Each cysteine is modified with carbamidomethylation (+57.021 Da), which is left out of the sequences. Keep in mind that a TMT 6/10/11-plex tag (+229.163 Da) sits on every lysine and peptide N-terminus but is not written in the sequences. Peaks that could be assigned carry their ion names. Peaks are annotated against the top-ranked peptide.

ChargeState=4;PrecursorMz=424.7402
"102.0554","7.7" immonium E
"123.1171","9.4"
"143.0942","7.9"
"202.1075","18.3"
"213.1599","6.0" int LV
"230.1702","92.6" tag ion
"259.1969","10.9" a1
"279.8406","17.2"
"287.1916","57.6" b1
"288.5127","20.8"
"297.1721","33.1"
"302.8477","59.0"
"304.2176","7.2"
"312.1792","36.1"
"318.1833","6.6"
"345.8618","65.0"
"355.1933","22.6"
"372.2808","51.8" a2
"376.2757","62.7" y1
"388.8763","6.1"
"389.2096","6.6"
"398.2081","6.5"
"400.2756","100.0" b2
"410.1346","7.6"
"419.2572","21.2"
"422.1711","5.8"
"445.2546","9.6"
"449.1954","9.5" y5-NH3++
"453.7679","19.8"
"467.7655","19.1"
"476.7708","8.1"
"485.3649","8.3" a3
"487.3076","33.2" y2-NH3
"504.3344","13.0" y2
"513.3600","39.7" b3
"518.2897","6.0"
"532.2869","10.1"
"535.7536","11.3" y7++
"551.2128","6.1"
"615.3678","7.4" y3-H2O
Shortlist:
  GIILVGNEEQK plus a calcium ion in place of two protons (+37.947 Da), site not determined 90%
From protein: Complex I assembly factor ACAD9, mitochondrial (Acad9, Q8JZN5) | Taxon: Mus musculus | Measured neutral mass: 1694.932 Da

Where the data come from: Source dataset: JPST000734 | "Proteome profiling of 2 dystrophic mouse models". Sample species: Mus musculus. Recorded for this sample: strain: C57BL/6 background; material: tibialis anterior muscle; health: mixed: healthy and Duchenne muscular dystrophy models; multiplexed genotypes: wild type, mdx, mdx52 (3 mice each); fraction: IEF fraction 55. The enzyme used for digestion was trypsin. MS instrument: Q Exactive | fragmentation: HCD.